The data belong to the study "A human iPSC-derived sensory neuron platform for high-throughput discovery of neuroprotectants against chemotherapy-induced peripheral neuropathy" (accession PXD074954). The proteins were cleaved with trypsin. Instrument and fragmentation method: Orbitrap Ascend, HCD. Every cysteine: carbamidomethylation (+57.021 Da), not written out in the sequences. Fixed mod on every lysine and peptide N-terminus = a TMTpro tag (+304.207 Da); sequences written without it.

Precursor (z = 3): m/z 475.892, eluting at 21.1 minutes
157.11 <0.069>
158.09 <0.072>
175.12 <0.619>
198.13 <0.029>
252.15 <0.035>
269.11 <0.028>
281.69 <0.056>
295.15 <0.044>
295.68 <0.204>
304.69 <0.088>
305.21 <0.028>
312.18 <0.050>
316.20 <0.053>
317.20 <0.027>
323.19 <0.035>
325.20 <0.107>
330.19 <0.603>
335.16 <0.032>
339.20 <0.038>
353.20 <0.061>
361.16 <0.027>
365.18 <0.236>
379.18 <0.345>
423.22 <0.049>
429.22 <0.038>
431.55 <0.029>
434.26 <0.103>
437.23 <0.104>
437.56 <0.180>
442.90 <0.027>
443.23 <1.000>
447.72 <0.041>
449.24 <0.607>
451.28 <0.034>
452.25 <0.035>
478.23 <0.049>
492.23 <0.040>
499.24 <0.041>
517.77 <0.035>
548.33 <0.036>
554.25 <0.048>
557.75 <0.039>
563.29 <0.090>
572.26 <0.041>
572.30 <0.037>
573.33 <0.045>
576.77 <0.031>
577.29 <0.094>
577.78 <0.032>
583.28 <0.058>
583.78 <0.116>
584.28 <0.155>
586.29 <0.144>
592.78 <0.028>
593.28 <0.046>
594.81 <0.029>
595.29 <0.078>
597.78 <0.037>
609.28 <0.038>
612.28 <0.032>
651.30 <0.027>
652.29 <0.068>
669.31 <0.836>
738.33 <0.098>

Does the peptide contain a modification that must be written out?
Yes, the following: phosphorylation on S3.

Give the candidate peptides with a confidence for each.
ERS[+79.9663]PEMHR (prob. 0.99)

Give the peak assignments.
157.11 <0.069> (y1-18)
158.09 <0.072> (y1-17)
175.12 <0.619> (y1)
198.13 <0.029> (n/a)
252.15 <0.035> (n/a)
269.11 <0.028> (int MH)
281.69 <0.056> (n/a)
295.15 <0.044> (y2-17)
295.68 <0.204> (b2^2+)
304.69 <0.088> (n/a)
305.21 <0.028> (tag ion)
312.18 <0.050> (y2)
316.20 <0.053> (n/a)
317.20 <0.027> (n/a)
323.19 <0.035> (n/a)
325.20 <0.107> (n/a)
330.19 <0.603> (b3-98^2+)
335.16 <0.032> (y5^2+)
339.20 <0.038> (n/a)
353.20 <0.061> (n/a)
361.16 <0.027> (n/a)
365.18 <0.236> (n/a)
379.18 <0.345> (b3^2+)
423.22 <0.049> (n/a)
429.22 <0.038> (n/a)
431.55 <0.029> (n/a)
434.26 <0.103> (b1)
437.23 <0.104> (n/a)
437.56 <0.180> (n/a)
442.90 <0.027> (n/a)
443.23 <1.000> (prec-98^3+)
447.72 <0.041> (y7-98^2+)
449.24 <0.607> (n/a)
451.28 <0.034> (n/a)
452.25 <0.035> (n/a)
478.23 <0.049> (n/a)
492.23 <0.040> (b5^2+)
499.24 <0.041> (n/a)
517.77 <0.035> (n/a)
548.33 <0.036> (n/a)
554.25 <0.048> (y4-18)
557.75 <0.039> (b6^2+)
563.29 <0.090> (n/a)
572.26 <0.041> (y4)
572.30 <0.037> (n/a)
573.33 <0.045> (b2-17)
576.77 <0.031> (n/a)
577.29 <0.094> (b7-98^2+)
577.78 <0.032> (n/a)
583.28 <0.058> (n/a)
583.78 <0.116> (n/a)
584.28 <0.155> (n/a)
586.29 <0.144> (n/a)
592.78 <0.028> (n/a)
593.28 <0.046> (n/a)
594.81 <0.029> (n/a)
595.29 <0.078> (n/a)
597.78 <0.037> (n/a)
609.28 <0.038> (n/a)
612.28 <0.032> (n/a)
651.30 <0.027> (y5-18)
652.29 <0.068> (y5-17)
669.31 <0.836> (y5)
738.33 <0.098> (y6-98)